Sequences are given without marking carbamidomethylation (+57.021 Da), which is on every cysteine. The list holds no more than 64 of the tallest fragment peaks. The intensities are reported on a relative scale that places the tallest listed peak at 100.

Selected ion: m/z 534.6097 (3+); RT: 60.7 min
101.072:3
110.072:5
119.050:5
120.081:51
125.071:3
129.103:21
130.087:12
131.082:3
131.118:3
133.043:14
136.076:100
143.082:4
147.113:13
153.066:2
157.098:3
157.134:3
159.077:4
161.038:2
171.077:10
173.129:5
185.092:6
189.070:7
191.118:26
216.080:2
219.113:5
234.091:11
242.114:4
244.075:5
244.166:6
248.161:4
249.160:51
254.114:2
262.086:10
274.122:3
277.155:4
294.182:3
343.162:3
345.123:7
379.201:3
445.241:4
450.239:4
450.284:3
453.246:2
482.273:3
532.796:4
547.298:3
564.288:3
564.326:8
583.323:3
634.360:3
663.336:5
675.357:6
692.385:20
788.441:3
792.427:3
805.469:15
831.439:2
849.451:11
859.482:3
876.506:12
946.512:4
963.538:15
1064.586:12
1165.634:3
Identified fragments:
101.072 immonium Q
120.081 immonium F
129.103 y1-H2O
130.087 y1-NH3
131.082 int SA-CO
133.043 immonium C(cam)
136.076 immonium Y
147.113 y1
159.077 int SA
234.091 int CT-CO
244.075 int CT-H2O
249.160 a2
262.086 int CT
274.122 int IC
277.155 b2
294.182 y2
450.284 y3
482.273 y8++
532.796 y9++
547.298 y4-NH3
564.326 y4
583.323 y10++
663.336 y11++
675.357 y5-NH3
692.385 y5
788.441 y6-NH3
805.469 y6
859.482 y7-NH3
876.506 y7
946.512 y8-NH3
963.538 y8
1064.586 y9
1165.634 y10
Peptide matches:
1. YICTTSAIQNRFK | 0.99
PTMs: only the fixed ones
Chemical formula: C70H112N20O21S
Mass error: +2.6 ppm
Explained intensity: 74%
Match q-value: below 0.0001
Protein match: ATP-citrate synthase (Acly, Q91V92)
Organism: Mus musculus
Neutral mass: 1600.807 Da

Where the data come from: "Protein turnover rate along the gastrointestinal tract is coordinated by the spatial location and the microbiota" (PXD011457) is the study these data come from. Source species: Mus musculus. Conditions of this sample: fraction: SAX fraction pH 11. Protease for the digest: trypsin. These are HCD spectra.